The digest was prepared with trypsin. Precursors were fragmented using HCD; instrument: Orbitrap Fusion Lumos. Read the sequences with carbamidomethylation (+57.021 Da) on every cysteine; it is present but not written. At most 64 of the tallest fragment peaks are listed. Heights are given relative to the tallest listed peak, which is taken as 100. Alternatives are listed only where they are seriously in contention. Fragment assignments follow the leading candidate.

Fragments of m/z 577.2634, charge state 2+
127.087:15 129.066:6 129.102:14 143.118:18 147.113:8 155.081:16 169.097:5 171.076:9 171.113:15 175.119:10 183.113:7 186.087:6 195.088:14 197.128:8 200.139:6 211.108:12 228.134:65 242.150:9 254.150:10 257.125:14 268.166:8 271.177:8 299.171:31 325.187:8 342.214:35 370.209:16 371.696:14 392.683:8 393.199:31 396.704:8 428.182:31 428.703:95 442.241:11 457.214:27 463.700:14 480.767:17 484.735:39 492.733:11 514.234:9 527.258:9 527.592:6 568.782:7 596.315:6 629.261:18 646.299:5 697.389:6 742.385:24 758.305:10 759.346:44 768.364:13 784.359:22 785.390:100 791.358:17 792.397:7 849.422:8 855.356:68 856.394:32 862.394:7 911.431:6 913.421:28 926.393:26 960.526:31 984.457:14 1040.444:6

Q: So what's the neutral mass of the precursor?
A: Take the m/z, subtract 1.00728, multiply what remains by 2, and you get 1152.512 Da.

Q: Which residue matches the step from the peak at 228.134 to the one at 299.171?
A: Measured gap 71.037 versus residue mass 71.037: a match to alanine (A).

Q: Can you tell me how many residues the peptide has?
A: The peptide is 10 residues long.

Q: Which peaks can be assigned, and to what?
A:
129.102,y1-H2O
147.113,y1
200.139,a2
211.108,b2-NH3
228.134,b2
271.177,a3
299.171,b3
428.182,y7 2+
457.214,y3
463.700,y8 2+
514.234,y4
629.261,y5
758.305,y6
791.358,y7-CH4SO
855.356,y7
862.394,y8-CH4SO
926.393,y8
1040.444,y9

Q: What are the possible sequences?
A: LNAPEN(+0.98)GYM(+15.99)K - 99%

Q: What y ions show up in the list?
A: y1, y3, y4, y5, y6, y7, y8 and y9.

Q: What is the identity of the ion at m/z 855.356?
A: The peak at m/z 855.356 is the ion y7, which here means the last 7 residues (PENGYMK), charge 1+.

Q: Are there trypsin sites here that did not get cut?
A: Missed cleavages: none.

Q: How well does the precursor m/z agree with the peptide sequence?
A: The calculated m/z equals 577.2633; accordingly, the error equals +0.1 ppm.